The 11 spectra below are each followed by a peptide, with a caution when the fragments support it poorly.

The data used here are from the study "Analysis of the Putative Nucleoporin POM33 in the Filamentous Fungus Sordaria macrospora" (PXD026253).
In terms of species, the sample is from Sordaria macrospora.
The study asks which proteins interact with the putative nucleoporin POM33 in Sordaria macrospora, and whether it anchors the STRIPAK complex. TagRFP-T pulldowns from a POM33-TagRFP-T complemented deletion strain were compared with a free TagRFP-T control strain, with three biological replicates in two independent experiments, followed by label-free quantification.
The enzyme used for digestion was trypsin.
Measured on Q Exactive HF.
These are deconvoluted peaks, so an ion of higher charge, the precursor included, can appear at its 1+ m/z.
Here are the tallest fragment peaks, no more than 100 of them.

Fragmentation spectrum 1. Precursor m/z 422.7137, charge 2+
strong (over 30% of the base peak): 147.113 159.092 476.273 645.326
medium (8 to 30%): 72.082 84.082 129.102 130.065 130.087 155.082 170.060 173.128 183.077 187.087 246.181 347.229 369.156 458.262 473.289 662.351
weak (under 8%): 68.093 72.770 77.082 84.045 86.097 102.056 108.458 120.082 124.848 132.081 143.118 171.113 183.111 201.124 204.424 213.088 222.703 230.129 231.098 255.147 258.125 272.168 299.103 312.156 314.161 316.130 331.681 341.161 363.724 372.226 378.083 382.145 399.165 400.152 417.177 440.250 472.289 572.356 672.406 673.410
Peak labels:
y1 +K 147.113
y2 +V 246.181
y3 +T 347.229
y4 +E 476.273
y5 +W 662.351
y5++ 331.681
b2 +(-17.03)-QA 183.077
b3 +W 369.156
y1-H2O 129.102
y1-NH3 130.087
y4-H2O 458.262
y4-NH3++ 230.129
y5-NH3 645.326
a1 84.045
a2 155.082
a3 341.161
int(TV-CO) 173.128
int(TV-H2O) 183.111
int(TV) 201.124
int(ET-H2O) 213.088
int(ET) 231.098
int(AW) 258.125
int(WE) 316.130
int(WET-H2O) 399.165
int(WET) 417.177
immonium V 72.082
immonium K-NH3 84.082
immonium E 102.056
immonium W 159.092
Ranked matches:
  (-17.03)-QAWETVK | 99%
Elemental formula: C39H57N9O12; Theoretical neutral mass: 843.4127 Da; Precursor error: +0.2 ppm; Cleavages seen: 5 of 6; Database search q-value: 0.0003; Source protein: Nucleoporin POM33 (SMACR_00774, A0A8S8ZVA8); Precursor neutral mass: 843.413 Da; Residues whose order the peaks leave open: Q1-A2

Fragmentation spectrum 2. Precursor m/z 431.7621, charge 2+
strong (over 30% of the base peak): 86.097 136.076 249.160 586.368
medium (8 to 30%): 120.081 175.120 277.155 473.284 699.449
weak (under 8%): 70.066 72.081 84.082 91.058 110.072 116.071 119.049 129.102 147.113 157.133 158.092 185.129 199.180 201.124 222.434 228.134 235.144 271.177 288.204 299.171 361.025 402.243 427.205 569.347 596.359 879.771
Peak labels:
y1 +R 175.120
y2 +I 288.204
y3 +N 402.243
y4 +A 473.284
y5 +L 586.368
y6 +I 699.449
b2 +YI 277.155
y1-NH3 158.092
y2-NH3 271.177
y5-NH3 569.347
a2 249.160
int(LA-CO) 157.133
int(LA) 185.129
int(NI) 228.134
int(LAN) 299.171
immonium L/I 86.097
immonium Y 136.076
Ranked matches:
  YILANIR | 99%
Elemental formula: C40H67N11O10; Theoretical neutral mass: 861.5072 Da; Precursor error: +2.8 ppm; Cleavages seen: 6 of 6; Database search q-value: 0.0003; Source protein: Uncharacterized protein (SMACR_05894, A0A8S8ZXQ6); Precursor neutral mass: 861.510 Da; Residues whose order the peaks leave open: none

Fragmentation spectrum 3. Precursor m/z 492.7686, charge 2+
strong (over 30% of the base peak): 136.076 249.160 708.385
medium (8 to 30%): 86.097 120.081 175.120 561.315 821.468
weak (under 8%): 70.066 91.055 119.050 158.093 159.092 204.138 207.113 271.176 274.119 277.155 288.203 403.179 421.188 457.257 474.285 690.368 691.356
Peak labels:
y1 +R 175.120
y2 +L 288.203
y3 +W 474.285
y4 +S 561.315
y5 +F 708.385
y6 +I 821.468
b2 +YI 277.155
y1-NH3 158.093
y2-NH3 271.176
y3-NH3 457.257
y5-H2O 690.368
y5-NH3 691.356
a2 249.160
int(SW) 274.119
int(FSW-H2O) 403.179
int(FSW) 421.188
immonium L/I 86.097
immonium F 120.081
immonium Y 136.076
immonium W 159.092
Ranked matches:
  YIFSWLR | 99%
Elemental formula: C50H69N11O10; Theoretical neutral mass: 983.5229 Da; Precursor error: -0.2 ppm; Cleavages seen: 6 of 6; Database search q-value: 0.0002; Source protein: Nucleoporin POM33 (SMACR_00774, A0A8S8ZVA8); Precursor neutral mass: 983.523 Da; Residues whose order the peaks leave open: none

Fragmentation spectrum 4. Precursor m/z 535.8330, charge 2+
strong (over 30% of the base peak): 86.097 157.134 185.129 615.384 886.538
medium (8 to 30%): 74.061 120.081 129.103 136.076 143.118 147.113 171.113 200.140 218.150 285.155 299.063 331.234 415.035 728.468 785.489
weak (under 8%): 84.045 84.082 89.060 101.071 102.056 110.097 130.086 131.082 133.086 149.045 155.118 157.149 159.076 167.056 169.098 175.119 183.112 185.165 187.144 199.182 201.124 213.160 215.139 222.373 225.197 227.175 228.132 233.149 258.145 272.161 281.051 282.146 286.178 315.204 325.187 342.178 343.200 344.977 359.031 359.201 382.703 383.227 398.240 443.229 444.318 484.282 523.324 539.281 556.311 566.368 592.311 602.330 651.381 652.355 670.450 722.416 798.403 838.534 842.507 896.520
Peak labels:
y1 +K 147.113
y2 +A 218.150
y3 +L 331.234
y4 +L 444.318
y6 +GN 615.384
y7 +L 728.468
y8 +G 785.489
y9 +T 886.538
b2 +AI 185.129
b3 +T 286.178
b4 +G 343.200
y1-H2O 129.103
y1-NH3 130.086
y2-H2O 200.140
y2-NH3 201.124
b4-H2O 325.187
b8-H2O 722.416
a2 157.134
a4 315.204
int(TG-CO) 131.082
int(GL-CO) 143.118
int(TG) 159.076
int(GL) 171.113
int(IT-CO) 187.144
int(LL-CO) 199.182
int(IT) 215.139
int(LL) 227.175
int(ITG) 272.161
int(LGN) 285.155
int(GLGN) 342.178
int(LGNL) 398.240
immonium T 74.061
immonium K-NH3 84.082
immonium L/I 86.097
Ranked matches:
  AITGLGNLLAK | 99%
Elemental formula: C48H87N13O14; Theoretical neutral mass: 1069.6495 Da; Precursor error: +1.8 ppm; Cleavages seen: 8 of 10; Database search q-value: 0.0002; Source protein: ATP synthase subunit 5, mitochondrial (SMACR_02347, A0A8S8ZVN6); Precursor neutral mass: 1069.651 Da; Residues whose order the peaks leave open: A1-I2, G6-N7

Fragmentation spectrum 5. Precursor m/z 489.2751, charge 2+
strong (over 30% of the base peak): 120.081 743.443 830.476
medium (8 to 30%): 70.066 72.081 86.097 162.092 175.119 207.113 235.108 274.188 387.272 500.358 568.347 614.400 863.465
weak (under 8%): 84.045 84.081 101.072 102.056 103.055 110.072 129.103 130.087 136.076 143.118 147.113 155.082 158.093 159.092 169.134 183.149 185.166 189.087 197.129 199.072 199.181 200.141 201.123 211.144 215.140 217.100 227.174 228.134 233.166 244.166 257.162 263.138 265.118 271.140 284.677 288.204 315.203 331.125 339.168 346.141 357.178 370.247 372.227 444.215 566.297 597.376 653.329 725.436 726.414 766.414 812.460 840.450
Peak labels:
y1 +R 175.119
y2 +V 274.188
y3 +L 387.272
y4 +L 500.358
y5 +N 614.400
y6 +E 743.443
y6++ 372.227
y7 +S 830.476
b2 +FS 235.108
y1-NH3 158.093
y2-NH3 257.162
y3-NH3 370.247
y5-NH3 597.376
y6-H2O 725.436
y6-NH3 726.414
y7-H2O 812.460
b2-H2O 217.100
b3-H2O 346.141
a2 207.113
int(LL-CO) 199.181
int(NL-CO) 200.141
int(LL) 227.174
int(NL) 228.134
int(SEN) 331.125
int(ENL-H2O) 339.168
int(ENL) 357.178
immonium V 72.081
immonium E-H2O 84.045
immonium L/I 86.097
immonium E 102.056
immonium F 120.081
Ranked matches:
  FSENLLVR | 99%
Elemental formula: C44H72N12O13; Theoretical neutral mass: 976.5342 Da; Precursor error: +1.5 ppm; Cleavages seen: 7 of 7; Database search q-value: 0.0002; Source protein: Translocon Sec61/SecY plug domain-containing protein (SMACR_05120, A0A8S8ZMM1); Precursor neutral mass: 976.536 Da; Residues whose order the peaks leave open: none

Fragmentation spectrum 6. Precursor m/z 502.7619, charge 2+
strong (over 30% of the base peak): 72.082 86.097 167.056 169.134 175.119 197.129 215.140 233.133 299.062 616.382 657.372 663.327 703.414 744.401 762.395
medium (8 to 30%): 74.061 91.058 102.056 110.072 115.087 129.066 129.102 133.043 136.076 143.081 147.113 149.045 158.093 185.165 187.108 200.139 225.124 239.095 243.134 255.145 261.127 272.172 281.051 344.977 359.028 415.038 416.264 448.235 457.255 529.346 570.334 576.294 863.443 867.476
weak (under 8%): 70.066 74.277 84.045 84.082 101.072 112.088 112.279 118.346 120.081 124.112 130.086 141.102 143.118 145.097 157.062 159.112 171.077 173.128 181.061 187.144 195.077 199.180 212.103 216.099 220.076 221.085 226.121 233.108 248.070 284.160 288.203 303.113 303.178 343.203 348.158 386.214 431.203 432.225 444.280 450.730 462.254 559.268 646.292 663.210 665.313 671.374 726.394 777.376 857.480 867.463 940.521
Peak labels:
y1 +R 175.119
y2 +P 272.172
y3 +N 386.214
y4 +A 457.255
y5 +L 570.334
y6 +S 657.372
y7 +S 744.401
y8 +L 857.480
b2 +M(+15.99)L 261.127
b3 +S 348.158
y1-NH3 158.093
y2-NH3 255.145
y7-H2O 726.394
b2-CH4SO 197.129
b3-CH4SO 284.160
a2 233.133
immonium P 70.066
immonium L/I 86.097
immonium R-NH3 112.088
Ranked matches:
  M(+15.99)LSSLANPR | 99%
Elemental formula: C41H73N13O14S; Theoretical neutral mass: 1003.5121 Da; Precursor error: -2.8 ppm; Cleavages seen: 8 of 8; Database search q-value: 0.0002; Source protein: Signal peptidase complex catalytic subunit SEC11 (SMACR_01075, A0A8S8ZM12); Precursor neutral mass: 1003.509 Da; Residues whose order the peaks leave open: none

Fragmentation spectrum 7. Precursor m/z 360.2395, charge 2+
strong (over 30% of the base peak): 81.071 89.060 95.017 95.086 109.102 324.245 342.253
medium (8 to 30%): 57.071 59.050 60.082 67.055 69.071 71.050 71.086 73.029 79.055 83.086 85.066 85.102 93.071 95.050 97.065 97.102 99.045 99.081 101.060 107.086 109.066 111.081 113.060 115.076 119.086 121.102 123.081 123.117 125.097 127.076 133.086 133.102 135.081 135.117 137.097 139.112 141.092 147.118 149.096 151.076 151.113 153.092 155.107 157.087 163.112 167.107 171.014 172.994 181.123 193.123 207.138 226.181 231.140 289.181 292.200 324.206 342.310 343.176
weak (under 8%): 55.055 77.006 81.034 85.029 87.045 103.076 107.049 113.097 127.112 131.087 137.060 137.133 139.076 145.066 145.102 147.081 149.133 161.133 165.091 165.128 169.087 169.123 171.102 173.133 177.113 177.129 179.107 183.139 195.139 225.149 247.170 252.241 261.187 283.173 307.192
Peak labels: no assignments
Ranked matches: unknown
Precursor neutral mass: 718.464 Da

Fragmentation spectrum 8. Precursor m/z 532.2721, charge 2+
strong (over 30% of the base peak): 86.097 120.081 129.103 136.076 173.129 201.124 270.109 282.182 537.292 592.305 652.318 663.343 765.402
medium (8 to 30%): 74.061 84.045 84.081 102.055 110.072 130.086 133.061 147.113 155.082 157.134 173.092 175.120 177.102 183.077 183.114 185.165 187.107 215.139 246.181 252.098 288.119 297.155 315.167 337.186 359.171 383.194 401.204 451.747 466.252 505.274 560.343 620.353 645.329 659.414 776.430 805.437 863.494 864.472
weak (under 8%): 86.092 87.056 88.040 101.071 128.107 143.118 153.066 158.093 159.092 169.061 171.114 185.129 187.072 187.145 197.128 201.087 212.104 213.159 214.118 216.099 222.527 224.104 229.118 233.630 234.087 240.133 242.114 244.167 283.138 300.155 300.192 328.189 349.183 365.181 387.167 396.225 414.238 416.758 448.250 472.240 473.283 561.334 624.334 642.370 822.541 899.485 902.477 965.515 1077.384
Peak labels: no assignments
Ranked matches: no peptide assigned
Precursor neutral mass: 1062.530 Da

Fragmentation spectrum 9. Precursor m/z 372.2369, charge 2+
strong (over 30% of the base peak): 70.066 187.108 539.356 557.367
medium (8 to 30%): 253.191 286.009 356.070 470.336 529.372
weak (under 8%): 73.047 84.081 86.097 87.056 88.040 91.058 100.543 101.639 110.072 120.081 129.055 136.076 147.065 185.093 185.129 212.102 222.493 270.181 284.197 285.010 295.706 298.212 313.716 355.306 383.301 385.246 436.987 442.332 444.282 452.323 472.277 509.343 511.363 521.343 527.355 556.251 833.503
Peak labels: no assignments
Ranked matches: no reliable match
Precursor neutral mass: 742.459 Da

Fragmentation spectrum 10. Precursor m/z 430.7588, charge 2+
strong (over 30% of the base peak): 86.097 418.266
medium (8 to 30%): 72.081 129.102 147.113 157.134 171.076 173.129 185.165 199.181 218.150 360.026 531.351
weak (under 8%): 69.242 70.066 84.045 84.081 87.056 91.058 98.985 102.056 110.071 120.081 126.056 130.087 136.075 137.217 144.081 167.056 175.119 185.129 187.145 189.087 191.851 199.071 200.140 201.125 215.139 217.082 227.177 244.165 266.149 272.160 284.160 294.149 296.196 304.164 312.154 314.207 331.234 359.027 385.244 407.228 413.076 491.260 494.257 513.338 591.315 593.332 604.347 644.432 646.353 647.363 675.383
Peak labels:
y1 +K 147.113
y2 +A 218.150
y3 +I 331.234
y4 +S 418.266
y5 +L 531.351
y6 +L 644.432
b2 +ES 217.082
y1-H2O 129.102
y1-NH3 130.087
y2-H2O 200.140
y2-NH3 201.125
y3-NH3 314.207
y5-H2O 513.338
b2-H2O 199.071
b3-H2O 312.154
a1 102.056
a2 189.087
int(IA-CO) 157.134
int(IA) 185.129
int(LL-CO) 199.181
int(LL) 227.177
int(SIA) 272.160
int(LSIA) 385.244
immonium E-H2O 84.045
immonium K-NH3 84.081
immonium L/I 86.097
Ranked matches:
  ESLLSIAK | 95%
Elemental formula: C38H69N9O13; Theoretical neutral mass: 859.5015 Da; Precursor error: +1.8 ppm; Cleavages seen: 6 of 7; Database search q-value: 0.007; Source protein: T-complex protein 1 subunit alpha (SMACR_01159, A0A8S8ZE46); Precursor neutral mass: 859.503 Da; Residues whose order the peaks leave open: E1-S2

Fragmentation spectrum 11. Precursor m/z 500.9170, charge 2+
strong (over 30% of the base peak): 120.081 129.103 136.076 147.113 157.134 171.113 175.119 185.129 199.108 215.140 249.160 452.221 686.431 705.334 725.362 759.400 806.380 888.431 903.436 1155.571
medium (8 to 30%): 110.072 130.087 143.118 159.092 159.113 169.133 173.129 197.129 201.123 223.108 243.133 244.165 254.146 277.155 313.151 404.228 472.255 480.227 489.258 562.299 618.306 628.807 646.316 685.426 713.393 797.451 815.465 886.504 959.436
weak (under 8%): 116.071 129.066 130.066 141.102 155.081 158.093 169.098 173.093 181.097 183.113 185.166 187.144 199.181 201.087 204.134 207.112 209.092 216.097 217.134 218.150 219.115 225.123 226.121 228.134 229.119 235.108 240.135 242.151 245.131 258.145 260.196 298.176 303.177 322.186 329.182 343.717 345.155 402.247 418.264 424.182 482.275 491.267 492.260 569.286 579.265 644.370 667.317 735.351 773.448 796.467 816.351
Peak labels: no assignments
Ranked matches: not identified
Precursor neutral mass: 999.819 Da